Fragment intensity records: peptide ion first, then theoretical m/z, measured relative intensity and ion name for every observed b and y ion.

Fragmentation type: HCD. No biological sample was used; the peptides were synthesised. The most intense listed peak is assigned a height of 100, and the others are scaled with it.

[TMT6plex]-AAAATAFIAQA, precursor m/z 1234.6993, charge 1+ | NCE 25
m_z 301.207; intensity 4.0; ion b1 | m_z 372.244; intensity 6.0; ion b2 | m_z 443.282; intensity 11.0; ion b3 | m_z 514.319; intensity 18.0; ion b4 | m_z 549.303; intensity 1.0; ion y5 | m_z 615.366; intensity 24.0; ion b5 | m_z 686.403; intensity 43.0; ion b6 | m_z 792.425; intensity 1.0; ion y8 |
m_z 833.472; intensity 74.0; ion b7 | m_z 934.499; intensity 1.0; ion y10 | m_z 946.556; intensity 100.0; ion b8 | m_z 1017.593; intensity 61.0; ion b9 | m_z 1145.652; intensity 41.0; ion b10

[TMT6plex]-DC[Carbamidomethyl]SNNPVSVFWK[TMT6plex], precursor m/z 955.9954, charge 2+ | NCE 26
m_z 345.197; intensity 39.0; ion b1 | m_z 376.276; intensity 92.0; ion y1 | m_z 505.228; intensity 17.0; ion b2 | m_z 562.355; intensity 69.0; ion y2 | m_z 592.260; intensity 13.0; ion b3 | m_z 706.303; intensity 25.0; ion b4 | m_z 709.423; intensity 98.0; ion y3 | m_z 808.492; intensity 24.0; ion y4 |
m_z 820.346; intensity 100.0; ion b5 | m_z 895.524; intensity 61.0; ion y5 | m_z 917.398; intensity 11.0; ion b6 | m_z 994.592; intensity 5.0; ion y6 | m_z 1016.467; intensity 47.0; ion b7 | m_z 1091.645; intensity 88.0; ion y7 | m_z 1103.499; intensity 29.0; ion b8 | m_z 1202.567; intensity 35.0; ion b9 |
m_z 1205.688; intensity 18.0; ion y8 | m_z 1319.731; intensity 10.0; ion y9 | m_z 1349.636; intensity 44.0; ion b10 | m_z 1406.763; intensity 7.0; ion y10 | m_z 1535.715; intensity 18.0; ion b11 | m_z 1566.794; intensity 14.0; ion y11

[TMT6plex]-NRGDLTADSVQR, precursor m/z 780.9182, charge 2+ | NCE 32
m_z 175.119; intensity 35.7; ion y1 | m_z 489.278; intensity 100.0; ion y4 | m_z 500.314; intensity 7.1; ion b2 | m_z 536.783; intensity 7.1; ion b8++ | m_z 672.363; intensity 28.6; ion b4 | m_z 693.862; intensity 14.3; ion b11++ | m_z 889.474; intensity 28.6; ion y8 | m_z 1061.522; intensity 14.3; ion y10 |
m_z 1072.558; intensity 78.6; ion b8 | m_z 1386.718; intensity 14.3; ion b11

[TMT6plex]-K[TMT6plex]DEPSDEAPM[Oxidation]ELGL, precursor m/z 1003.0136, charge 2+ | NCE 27
m_z 189.123; intensity 2.0; ion y2 | m_z 302.207; intensity 2.0; ion y3 | m_z 431.250; intensity 2.0; ion y4 | m_z 587.428; intensity 4.0; ion b1 | m_z 630.330; intensity 11.0; ion b7++ | m_z 665.848; intensity 29.0; ion b8++ | m_z 675.338; intensity 56.0; ion y6 | m_z 702.455; intensity 23.0; ion b2 |
m_z 714.375; intensity 10.0; ion b9++ | m_z 746.375; intensity 6.0; ion y7 | m_z 787.892; intensity 22.0; ion b10++ | m_z 831.498; intensity 14.0; ion b3 | m_z 852.414; intensity 100.0; ion b11++ | m_z 875.418; intensity 3.0; ion y8 | m_z 908.956; intensity 91.0; ion b12++ | m_z 937.466; intensity 31.0; ion b13++ |
m_z 1015.582; intensity 2.0; ion b5 | m_z 1130.609; intensity 17.0; ion b6 | m_z 1174.530; intensity 4.0; ion y11 | m_z 1259.652; intensity 12.0; ion b7 | m_z 1330.689; intensity 43.0; ion b8 | m_z 1574.777; intensity 1.0; ion b10

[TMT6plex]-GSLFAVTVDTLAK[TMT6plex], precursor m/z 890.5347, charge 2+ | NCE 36
m_z 287.192; intensity 15.0; ion b1 | m_z 374.224; intensity 40.0; ion b2 | m_z 376.276; intensity 67.0; ion y1 | m_z 447.313; intensity 49.0; ion y2 | m_z 487.308; intensity 59.0; ion b3 | m_z 560.397; intensity 20.0; ion y3 | m_z 634.376; intensity 81.0; ion b4 | m_z 661.445; intensity 79.0; ion y4 |
m_z 705.413; intensity 100.0; ion b5 | m_z 776.472; intensity 48.0; ion y5 | m_z 804.482; intensity 72.0; ion b6 | m_z 875.540; intensity 26.0; ion y6 | m_z 905.529; intensity 37.0; ion b7 | m_z 976.588; intensity 61.0; ion y7 | m_z 1004.598; intensity 14.0; ion b8 | m_z 1075.656; intensity 29.0; ion y8 |
m_z 1119.625; intensity 41.0; ion b9 | m_z 1146.693; intensity 28.0; ion y9 | m_z 1220.672; intensity 14.0; ion b10 | m_z 1293.762; intensity 21.0; ion y10 | m_z 1333.756; intensity 10.0; ion b11 | m_z 1404.794; intensity 11.0; ion b12 | m_z 1406.846; intensity 6.0; ion y11 | m_z 1493.878; intensity 4.0; ion y12

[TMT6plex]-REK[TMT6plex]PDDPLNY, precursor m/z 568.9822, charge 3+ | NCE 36
m_z 182.081; intensity 7.1; ion y1 | m_z 296.124; intensity 7.1; ion y2 | m_z 386.271; intensity 2.0; ion b1 | m_z 436.790; intensity 4.1; ion b3++ | m_z 485.316; intensity 1.0; ion b4++ | m_z 506.261; intensity 5.1; ion y4 | m_z 515.314; intensity 2.0; ion b2 | m_z 542.829; intensity 33.7; ion b5++ |
m_z 600.343; intensity 100.0; ion b6++ | m_z 648.869; intensity 11.2; ion b7++ | m_z 705.411; intensity 9.2; ion b8++ | m_z 762.433; intensity 6.1; ion b9++

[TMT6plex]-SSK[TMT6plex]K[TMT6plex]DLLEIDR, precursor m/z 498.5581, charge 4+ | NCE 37
m_z 175.119; intensity 90.0; ion y1 | m_z 290.146; intensity 2.0; ion y2 | m_z 317.202; intensity 3.0; ion b1 | m_z 373.588; intensity 1.0; ion b4+++ | m_z 381.250; intensity 2.0; ion b3++ | m_z 403.230; intensity 14.0; ion y3 | m_z 404.234; intensity 3.0; ion b2 | m_z 411.931; intensity 81.0; ion b5+++ |
m_z 449.625; intensity 13.0; ion b6+++ | m_z 487.320; intensity 24.0; ion b7+++ | m_z 529.999; intensity 10.0; ion y9+++ | m_z 530.334; intensity 60.0; ion b8+++ | m_z 532.273; intensity 6.0; ion y4 | m_z 559.010; intensity 6.0; ion y10+++ | m_z 568.029; intensity 11.0; ion b9+++ | m_z 606.371; intensity 100.0; ion b10+++ |
m_z 615.866; intensity 3.0; ion y8++ | m_z 617.392; intensity 4.0; ion b5++ | m_z 645.357; intensity 7.0; ion y5 | m_z 673.934; intensity 2.0; ion b6++ | m_z 730.476; intensity 3.0; ion b7++ | m_z 758.441; intensity 34.0; ion y6 | m_z 794.997; intensity 10.0; ion b8++ | m_z 873.468; intensity 4.0; ion y7

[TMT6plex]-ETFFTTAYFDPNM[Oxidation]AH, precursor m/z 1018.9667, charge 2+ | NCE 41
m_z 156.077; intensity 100.0; ion y1 | m_z 227.114; intensity 26.0; ion y2 | m_z 359.213; intensity 38.0; ion b1 | m_z 374.149; intensity 4.0; ion y3 | m_z 460.260; intensity 37.0; ion b2 | m_z 488.192; intensity 3.0; ion y4 | m_z 585.245; intensity 6.0; ion y5 | m_z 607.329; intensity 38.0; ion b3 |
m_z 754.397; intensity 26.0; ion b4 | m_z 855.445; intensity 15.0; ion b5 | m_z 956.493; intensity 13.0; ion b6 | m_z 1027.530; intensity 12.0; ion b7 | m_z 1190.593; intensity 4.0; ion b8 | m_z 1452.688; intensity 2.0; ion b10

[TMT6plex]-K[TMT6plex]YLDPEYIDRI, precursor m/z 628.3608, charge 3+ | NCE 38
m_z 288.203; intensity 12.0; ion y2 | m_z 294.218; intensity 3.0; ion b1++ | m_z 375.749; intensity 7.0; ion b2++ | m_z 403.230; intensity 2.0; ion y3 | m_z 432.291; intensity 8.0; ion b3++ | m_z 489.805; intensity 100.0; ion b4++ | m_z 516.314; intensity 1.0; ion y4 | m_z 587.428; intensity 1.0; ion b1 |
m_z 602.853; intensity 12.0; ion b6++ | m_z 679.377; intensity 6.0; ion y5 | m_z 684.384; intensity 8.0; ion b7++ | m_z 740.926; intensity 1.0; ion b8++ | m_z 798.440; intensity 8.0; ion b9++ | m_z 808.420; intensity 4.0; ion y6 | m_z 905.473; intensity 36.0; ion y7 | m_z 978.602; intensity 3.0; ion b4 |
m_z 1296.647; intensity 1.0; ion y10

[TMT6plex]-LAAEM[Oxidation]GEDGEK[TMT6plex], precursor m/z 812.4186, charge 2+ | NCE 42
m_z 343.254; intensity 100.0; ion b1 | m_z 376.276; intensity 60.0; ion y1 | m_z 414.291; intensity 84.0; ion b2 | m_z 485.328; intensity 51.0; ion b3 | m_z 505.318; intensity 9.0; ion y2 | m_z 562.340; intensity 80.0; ion y3 | m_z 614.371; intensity 37.0; ion b4 | m_z 677.367; intensity 13.0; ion y4 |
m_z 806.409; intensity 3.0; ion y5 | m_z 863.431; intensity 14.0; ion y6 | m_z 947.471; intensity 4.0; ion b7

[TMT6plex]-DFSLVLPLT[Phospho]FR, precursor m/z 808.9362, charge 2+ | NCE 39
m_z 175.119; intensity 43.0; ion y1 | m_z 322.187; intensity 50.0; ion y2 | m_z 345.197; intensity 65.0; ion b1 | m_z 492.266; intensity 21.0; ion b2 | m_z 579.298; intensity 44.0; ion b3 | m_z 692.382; intensity 76.0; ion b4 | m_z 791.450; intensity 100.0; ion b5 | m_z 904.534; intensity 54.0; ion b6 |
m_z 1001.587; intensity 2.0; ion b7 | m_z 1114.671; intensity 2.0; ion b8 | m_z 1272.675; intensity 1.0; ion y10